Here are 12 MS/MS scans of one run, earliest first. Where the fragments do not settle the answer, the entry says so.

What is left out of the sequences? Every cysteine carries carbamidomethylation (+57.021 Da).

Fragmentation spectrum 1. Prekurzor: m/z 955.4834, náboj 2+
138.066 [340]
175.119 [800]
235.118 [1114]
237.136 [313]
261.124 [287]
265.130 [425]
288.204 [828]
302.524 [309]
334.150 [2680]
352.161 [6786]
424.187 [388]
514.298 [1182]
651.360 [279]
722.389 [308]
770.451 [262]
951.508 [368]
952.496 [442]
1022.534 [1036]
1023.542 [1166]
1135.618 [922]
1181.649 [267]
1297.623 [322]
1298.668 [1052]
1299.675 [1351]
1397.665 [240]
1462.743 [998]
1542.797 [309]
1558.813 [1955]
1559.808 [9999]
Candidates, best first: {"DVHPYYIATQAHPELR": 0.99}
Calculated mass: 1908.9482 Da | Share of listed intensity explained: 62% | Stretches of unproven order: D1-H3, P4-Y5, T9-Q10, P13-E14
Marked peaks: 175.12 [y1], 235.12 [internal-HP], 237.14 [internal-VH], 261.12 [internal-PY], 288.20 [y2], 334.15 [b3-H2O], 352.16 [b3], 424.19 [internal-PYY], 514.30 [y4], 651.36 [y5], 722.39 [y6], 951.51 [y8], 1022.53 [y9], 1023.54 [y9+i], 1135.62 [y10], 1298.67 [y11], 1299.68 [y11+i], 1558.81 [y13]

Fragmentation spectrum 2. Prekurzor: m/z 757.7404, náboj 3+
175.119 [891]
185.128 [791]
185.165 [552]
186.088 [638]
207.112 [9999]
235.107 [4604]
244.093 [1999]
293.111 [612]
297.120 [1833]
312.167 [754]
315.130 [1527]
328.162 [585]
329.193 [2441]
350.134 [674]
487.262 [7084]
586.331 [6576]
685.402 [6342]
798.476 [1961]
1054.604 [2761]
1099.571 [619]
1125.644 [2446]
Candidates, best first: {"AYEGQIDQLKAGAQIVVGTPGR": 0.90}
Calculated mass: 2270.2019 Da | Share of listed intensity explained: 96% | Stretches of unproven order: A1-Y2, E3-K10, G12-Q14, G18-T19, P20-G21
Marked peaks: 175.12 [y1], 186.09 [internal-GQ], 207.11 [a2], 235.11 [b2], 244.09 [internal-DQ], 293.11 [internal-YE], 297.12 [internal-EGQ-H2O], 312.17 [y3-NH3], 315.13 [internal-EGQ], 328.16 [internal-AGAQ], 329.19 [y3], 350.13 [internal-YEG], 487.26 [y5], 586.33 [y6], 685.40 [y7], 798.48 [y8], 1054.60 [y11], 1125.64 [y12]

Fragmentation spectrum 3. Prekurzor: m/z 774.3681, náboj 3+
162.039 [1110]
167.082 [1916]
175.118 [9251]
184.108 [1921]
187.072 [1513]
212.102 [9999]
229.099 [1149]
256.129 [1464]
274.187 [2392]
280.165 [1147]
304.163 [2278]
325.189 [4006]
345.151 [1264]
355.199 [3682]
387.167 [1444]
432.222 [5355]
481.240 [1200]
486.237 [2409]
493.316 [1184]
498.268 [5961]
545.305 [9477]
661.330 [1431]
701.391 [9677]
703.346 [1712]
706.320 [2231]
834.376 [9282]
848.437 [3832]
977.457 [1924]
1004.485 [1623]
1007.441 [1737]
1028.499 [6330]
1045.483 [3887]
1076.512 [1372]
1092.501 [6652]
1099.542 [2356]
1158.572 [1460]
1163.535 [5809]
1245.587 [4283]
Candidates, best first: {"MPSAVGYQPNLADEM(+15.99)GVLQER": 0.99}
Calculated mass: 2320.0828 Da | Share of listed intensity explained: 79% | Stretches of unproven order: M1-P2, S3-A4, G6-Y7, P9-N10, G16-V17
Marked peaks: 175.12 [y1], 184.11 [internal-PN-CO], 187.07 [internal-AD], 212.10 [internal-PN], 229.10 [b2], 256.13 [internal-PSA], 304.16 [y2], 325.19 [internal-PNL], 355.20 [internal-PSAV], 387.17 [b4], 432.22 [y3], 486.24 [b5], 545.31 [y4], 701.39 [y6], 706.32 [b7], 834.38 [b8], 848.44 [y7], 977.46 [y8], 1028.50 [y9-CH4SO], 1045.48 [b10], 1092.50 [y9], 1099.54 [y10-CH4SO], 1158.57 [b11], 1163.54 [y10]

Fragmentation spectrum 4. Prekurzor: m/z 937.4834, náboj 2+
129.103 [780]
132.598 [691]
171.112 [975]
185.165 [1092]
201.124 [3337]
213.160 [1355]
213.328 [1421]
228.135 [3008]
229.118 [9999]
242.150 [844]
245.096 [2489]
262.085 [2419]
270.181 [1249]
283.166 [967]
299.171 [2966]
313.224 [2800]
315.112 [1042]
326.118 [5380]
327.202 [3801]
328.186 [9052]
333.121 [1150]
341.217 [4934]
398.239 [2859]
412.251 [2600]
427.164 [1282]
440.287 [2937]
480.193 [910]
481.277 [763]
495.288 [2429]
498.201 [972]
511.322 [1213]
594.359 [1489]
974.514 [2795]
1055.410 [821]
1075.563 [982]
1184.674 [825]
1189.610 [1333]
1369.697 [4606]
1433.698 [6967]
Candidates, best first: {"DLVLPM(+15.99)NTGAEAVETGIK": 0.90}
Calculated mass: 1872.9503 Da | Share of listed intensity explained: 41% | Stretches of unproven order: D1-L2, P5-M6, G9-K18
Marked peaks: 129.10 [y1-H2O], 201.12 [a2], 229.12 [b2], 328.19 [b3], 974.51 [y10], 1075.56 [y11], 1189.61 [y12], 1369.70 [y14-CH4SO], 1433.70 [y14]

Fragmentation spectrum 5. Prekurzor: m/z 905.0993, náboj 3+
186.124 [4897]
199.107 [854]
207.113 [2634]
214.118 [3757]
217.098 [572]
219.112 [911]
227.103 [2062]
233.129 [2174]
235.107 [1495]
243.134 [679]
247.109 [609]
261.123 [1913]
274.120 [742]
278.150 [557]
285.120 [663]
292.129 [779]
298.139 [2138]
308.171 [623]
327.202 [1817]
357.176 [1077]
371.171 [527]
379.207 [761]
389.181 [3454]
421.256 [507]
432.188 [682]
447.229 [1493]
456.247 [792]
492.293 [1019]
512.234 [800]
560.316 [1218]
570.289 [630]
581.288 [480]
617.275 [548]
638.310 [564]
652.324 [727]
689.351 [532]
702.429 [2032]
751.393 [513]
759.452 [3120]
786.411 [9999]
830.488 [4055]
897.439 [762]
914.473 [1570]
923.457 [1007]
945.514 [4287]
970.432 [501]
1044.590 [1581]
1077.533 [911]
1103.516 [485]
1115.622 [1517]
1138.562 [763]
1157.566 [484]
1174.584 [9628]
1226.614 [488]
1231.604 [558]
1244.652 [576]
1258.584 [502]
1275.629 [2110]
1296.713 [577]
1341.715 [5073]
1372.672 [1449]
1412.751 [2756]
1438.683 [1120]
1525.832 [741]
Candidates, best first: {"NVLENPSWYTAYTPYQPEISQGR": 0.99}
Calculated mass: 2712.2820 Da | Share of listed intensity explained: 53% | Stretches of unproven order: N1-V2, P6-Y9, T10-Y12, S20-R23
Marked peaks: 186.12 [a2], 199.11 [internal-TP], 214.12 [b2], 227.10 [internal-PE], 233.13 [internal-PY-CO], 243.13 [internal-LE], 261.12 [internal-PY], 274.12 [internal-SW], 327.20 [b3], 357.18 [internal-LEN], 371.17 [internal-PSW], 389.18 [internal-PYQ], 447.23 [y4], 456.25 [b4], 560.32 [y5], 570.29 [b5], 689.35 [y6], 786.41 [y7], 897.44 [y8-NH3], 914.47 [y8], 1077.53 [y9], 1103.52 [b9], 1157.57 [y10-NH3], 1174.58 [y10], 1258.58 [b11-NH3], 1275.63 [y11]
Probably co-isolated: FSGGTTGLCIGHIAPEAVDAGPIAFVR, charge 3, m/z 905.13; its peaks: 235.11 [b2], 292.13 [b3], 421.26 [y3], 492.29 [y4], 702.43 [y6], 759.45 [y7], 830.49 [y8], 945.51 [y9], 1044.59 [y10], 1115.62 [y11], 1341.72 [y13], 1372.67 [b14], 1412.75 [y14], 1525.83 [y15]

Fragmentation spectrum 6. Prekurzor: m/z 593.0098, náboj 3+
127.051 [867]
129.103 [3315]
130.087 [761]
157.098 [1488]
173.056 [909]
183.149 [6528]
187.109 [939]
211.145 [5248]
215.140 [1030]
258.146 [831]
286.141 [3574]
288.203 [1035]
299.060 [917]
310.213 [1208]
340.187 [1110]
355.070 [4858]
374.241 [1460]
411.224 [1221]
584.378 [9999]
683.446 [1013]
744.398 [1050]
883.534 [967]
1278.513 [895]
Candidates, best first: {"GDLGVELPLEAVPIVQK": 0.90}
Calculated mass: 1776.0033 Da | Share of listed intensity explained: 51% | Stretches of unproven order: G1-D2, G4-L9, E10-A11, P13-I14, V15-K17
Marked peaks: 129.10 [y1-H2O], 130.09 [y1-NH3], 173.06 [b2], 258.15 [a3], 286.14 [b3], 310.21 [internal-VPI], 340.19 [internal-ELP], 374.24 [y3], 411.22 [internal-PLEA], 584.38 [y5], 683.45 [y6], 883.53 [y8]

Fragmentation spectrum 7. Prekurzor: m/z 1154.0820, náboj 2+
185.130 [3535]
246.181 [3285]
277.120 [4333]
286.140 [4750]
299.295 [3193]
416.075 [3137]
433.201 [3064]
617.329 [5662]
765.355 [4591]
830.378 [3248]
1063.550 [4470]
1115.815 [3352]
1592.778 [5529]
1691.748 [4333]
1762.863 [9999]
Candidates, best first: {"GVEFIAVNTDAQALLMSDADVK": 0.60, "other": 0.40}
Marked peaks: 246.18 [y2], 286.14 [b3], 617.33 [b6]

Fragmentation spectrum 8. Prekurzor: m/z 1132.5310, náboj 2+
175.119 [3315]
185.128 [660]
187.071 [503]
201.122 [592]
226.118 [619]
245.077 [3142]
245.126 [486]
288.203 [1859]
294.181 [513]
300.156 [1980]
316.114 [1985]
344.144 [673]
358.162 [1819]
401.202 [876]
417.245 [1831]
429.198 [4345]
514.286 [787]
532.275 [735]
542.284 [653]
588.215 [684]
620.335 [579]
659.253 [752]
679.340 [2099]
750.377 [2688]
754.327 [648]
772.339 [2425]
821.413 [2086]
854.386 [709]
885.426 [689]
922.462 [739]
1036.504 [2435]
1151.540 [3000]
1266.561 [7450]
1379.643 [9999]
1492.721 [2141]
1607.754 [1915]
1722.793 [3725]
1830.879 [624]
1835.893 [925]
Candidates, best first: {"IADEIDDILDDNTAAFDELR": 0.99}
Calculated mass: 2263.0492 Da | Share of listed intensity explained: 91% | Stretches of unproven order: I1-A2
Marked peaks: 175.12 [y1], 185.13 [b2], 187.07 [internal-AD], 245.08 [internal-DE], 288.20 [y2], 300.16 [b3], 316.11 [internal-ADE], 344.14 [internal-IDD], 358.16 [internal-DEI], 401.20 [a4], 417.25 [y3], 429.20 [b4], 514.29 [a5], 532.28 [y4], 542.28 [b5], 679.34 [y5], 750.38 [y6], 754.33 [b7-H2O], 772.34 [b7], 821.41 [y7], 885.43 [b8], 922.46 [y8], 1036.50 [y9], 1151.54 [y10], 1266.56 [y11], 1379.64 [y12], 1492.72 [y13], 1607.75 [y14], 1722.79 [y15]

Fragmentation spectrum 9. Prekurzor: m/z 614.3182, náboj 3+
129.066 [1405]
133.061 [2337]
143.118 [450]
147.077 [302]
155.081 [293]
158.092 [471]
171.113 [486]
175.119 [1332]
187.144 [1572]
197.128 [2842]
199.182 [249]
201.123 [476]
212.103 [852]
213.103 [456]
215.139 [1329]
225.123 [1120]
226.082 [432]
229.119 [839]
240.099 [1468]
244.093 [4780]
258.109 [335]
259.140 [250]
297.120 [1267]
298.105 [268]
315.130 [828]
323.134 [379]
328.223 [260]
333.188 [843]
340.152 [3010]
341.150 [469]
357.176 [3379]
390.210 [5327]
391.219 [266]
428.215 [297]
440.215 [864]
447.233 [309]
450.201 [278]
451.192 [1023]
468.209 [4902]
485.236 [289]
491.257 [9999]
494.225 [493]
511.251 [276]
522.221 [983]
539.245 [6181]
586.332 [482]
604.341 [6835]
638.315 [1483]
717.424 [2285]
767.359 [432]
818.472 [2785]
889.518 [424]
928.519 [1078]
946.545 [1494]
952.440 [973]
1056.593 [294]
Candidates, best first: {"(-17.03)-QIDQAVEQGATLLTGGTR": 0.99}
Calculated mass: 1839.9327 Da | Share of listed intensity explained: 87% | Stretches of unproven order: Q1-I2, Q8-G9, G16-T17
Marked peaks: 129.07 [internal-GA], 143.12 [internal-AV-CO], 158.09 [y1-NH3], 171.11 [internal-AV], 175.12 [y1], 187.14 [internal-TL-CO], 197.13 [a2], 201.12 [internal-ID-CO], 215.14 [internal-TL], 225.12 [b2], 229.12 [internal-ID], 240.10 [internal-EQ-H2O], 244.09 [internal-DQ], 258.11 [internal-EQ], 259.14 [y2-NH3], 315.13 [internal-DQA], 328.22 [internal-TLL], 333.19 [y3], 340.15 [b3], 357.18 [internal-IDQ], 390.21 [y4], 428.22 [internal-IDQA], 440.22 [a4], 450.20 [b4-H2O], 468.21 [b4], 491.26 [y5], 511.25 [a5], 522.22 [b5-NH3], 539.25 [b5], 586.33 [y6-H2O], 604.34 [y6], 638.32 [b6], 717.42 [y7], 767.36 [b7], 818.47 [y8], 889.52 [y9], 928.52 [y10-H2O], 952.44 [b9], 1056.59 [y11-H2O]

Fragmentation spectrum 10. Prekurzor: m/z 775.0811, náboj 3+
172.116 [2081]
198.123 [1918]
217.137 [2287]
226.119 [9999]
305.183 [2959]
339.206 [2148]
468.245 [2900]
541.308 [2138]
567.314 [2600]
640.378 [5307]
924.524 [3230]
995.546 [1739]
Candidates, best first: {"GIPQIEVTFDIDANGIVHVSAK": 0.60, "other": 0.40}
Marked peaks: 305.18 [y3], 468.25 [internal-PQIE], 541.31 [y5], 567.31 [internal-PQIEV], 640.38 [y6], 924.52 [y9], 995.55 [y10]

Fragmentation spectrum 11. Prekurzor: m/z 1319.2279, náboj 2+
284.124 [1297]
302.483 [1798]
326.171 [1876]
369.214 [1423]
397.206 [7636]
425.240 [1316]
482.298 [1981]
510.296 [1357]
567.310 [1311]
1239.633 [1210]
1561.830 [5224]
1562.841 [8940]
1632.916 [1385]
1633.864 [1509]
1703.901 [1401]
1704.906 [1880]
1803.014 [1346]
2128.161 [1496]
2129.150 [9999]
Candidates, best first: {"IPDALPLDVAAPLLCAGITTYSPLR": 0.90}
Calculated mass: 2636.4248 Da | Share of listed intensity explained: 71% | Stretches of unproven order: I1-D3, P6-D8, P12-R25
Marked peaks: 284.12 [internal-PDA], 326.17 [b3], 369.21 [a4], 397.21 [b4], 425.24 [internal-PLDV], 482.30 [a5], 510.30 [b5], 567.31 [internal-PLDVAA], 1561.83 [y14], 1562.84 [y14+i], 1703.90 [y16], 1704.91 [y16+i], 1803.01 [y17], 2128.16 [y20]

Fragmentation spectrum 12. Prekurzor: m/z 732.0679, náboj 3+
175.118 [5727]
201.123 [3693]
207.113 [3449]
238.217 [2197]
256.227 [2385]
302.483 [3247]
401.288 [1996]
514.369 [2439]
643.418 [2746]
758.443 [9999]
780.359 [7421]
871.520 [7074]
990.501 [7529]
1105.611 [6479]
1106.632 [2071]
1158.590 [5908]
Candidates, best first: {"DITAGGHGAPLVSFLDELLLR": 0.90}
Calculated mass: 2193.1794 Da | Share of listed intensity explained: 82% | Stretches of unproven order: D1-A9, P10-L11, S13-F14
Marked peaks: 175.12 [y1], 201.12 [a2], 401.29 [y3], 514.37 [y4], 643.42 [y5], 758.44 [y6], 780.36 [b9], 871.52 [y7], 990.50 [b11], 1105.61 [y9], 1158.59 [b13-H2O]

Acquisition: The sample analysed here came from Microbacterium sp. Enzyme used for proteolysis: trypsin. These spectra were measured on Q Exactive HF.